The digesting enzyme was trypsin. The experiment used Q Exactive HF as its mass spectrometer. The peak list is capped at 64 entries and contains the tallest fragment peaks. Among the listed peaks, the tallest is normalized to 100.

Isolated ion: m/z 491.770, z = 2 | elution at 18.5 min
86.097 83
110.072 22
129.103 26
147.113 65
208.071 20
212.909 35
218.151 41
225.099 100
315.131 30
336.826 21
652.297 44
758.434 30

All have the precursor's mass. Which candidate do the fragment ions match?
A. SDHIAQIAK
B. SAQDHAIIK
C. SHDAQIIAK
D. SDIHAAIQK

Best fit: C
Tally of matched b and y ions: 3 for A, 1 for B, 5 for C and 1 for D.

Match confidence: very high, 99%
Peak assignments: 225.099 b2, 86.097 imm(L/I), 147.113 y1, 652.297 b6, 218.151 y2, 758.434 y7, 315.131 internal DAQ, 129.103 y1-H2O, 110.072 imm(H)